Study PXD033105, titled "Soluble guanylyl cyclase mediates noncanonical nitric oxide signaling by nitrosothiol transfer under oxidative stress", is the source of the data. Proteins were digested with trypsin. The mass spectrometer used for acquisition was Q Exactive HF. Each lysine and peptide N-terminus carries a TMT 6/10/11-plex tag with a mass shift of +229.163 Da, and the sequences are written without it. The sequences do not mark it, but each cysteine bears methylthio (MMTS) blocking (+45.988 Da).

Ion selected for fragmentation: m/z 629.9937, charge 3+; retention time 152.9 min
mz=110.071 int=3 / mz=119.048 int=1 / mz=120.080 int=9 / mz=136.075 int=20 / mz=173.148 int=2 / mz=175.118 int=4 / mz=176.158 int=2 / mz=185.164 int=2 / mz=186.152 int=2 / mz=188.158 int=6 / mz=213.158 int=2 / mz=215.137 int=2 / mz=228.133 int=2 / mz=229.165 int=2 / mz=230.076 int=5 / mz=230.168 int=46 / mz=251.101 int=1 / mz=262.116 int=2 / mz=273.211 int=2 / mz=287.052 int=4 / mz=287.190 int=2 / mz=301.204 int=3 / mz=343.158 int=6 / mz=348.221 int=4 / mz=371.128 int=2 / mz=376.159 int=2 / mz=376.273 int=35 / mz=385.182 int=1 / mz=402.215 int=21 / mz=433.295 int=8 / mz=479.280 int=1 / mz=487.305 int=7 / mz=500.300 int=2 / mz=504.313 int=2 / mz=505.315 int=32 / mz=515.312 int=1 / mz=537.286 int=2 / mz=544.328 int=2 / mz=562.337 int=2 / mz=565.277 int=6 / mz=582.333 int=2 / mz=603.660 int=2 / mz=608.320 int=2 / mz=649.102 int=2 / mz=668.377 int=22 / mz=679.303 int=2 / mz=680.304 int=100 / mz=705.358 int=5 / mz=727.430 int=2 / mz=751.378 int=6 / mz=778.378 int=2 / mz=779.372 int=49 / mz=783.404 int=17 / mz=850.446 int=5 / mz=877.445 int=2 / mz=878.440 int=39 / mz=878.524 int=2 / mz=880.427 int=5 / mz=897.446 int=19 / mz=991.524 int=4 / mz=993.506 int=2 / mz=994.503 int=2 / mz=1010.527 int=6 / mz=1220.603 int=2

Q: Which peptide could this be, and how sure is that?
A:
  GDYDVVINDYEK [secure]

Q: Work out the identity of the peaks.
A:
y1: 376.273
y2: 505.315
y3: 668.377
y4: 783.404
y5: 897.446
y6: 1010.527
b1: 287.190
b2: 402.215
b3: 565.277
b4: 680.304
b5: 779.372
b6: 878.440
b7: 991.524
y2-H2O: 487.305
y5-NH3: 880.427
y6-NH3: 993.506
a3: 537.286
a5: 751.378
a6: 850.446
int(VI-CO): 185.164
int(VI): 213.158
int(IN): 228.133
int(ND): 230.076
int(IND): 343.158
imm Y: 136.075
intact tag: 230.168
y6-NH3+i: 994.503

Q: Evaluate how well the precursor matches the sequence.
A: The computed m/z is 629.9962; the error is therefore -4.0 ppm.

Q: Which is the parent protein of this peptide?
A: Exocyst complex component 2 (Exoc2, Q9D4H1, Mus musculus), residues 297 to 308; it is shared, with other genes numbering 1.

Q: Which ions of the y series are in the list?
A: y1, y2, y3, y4, y5 and y6.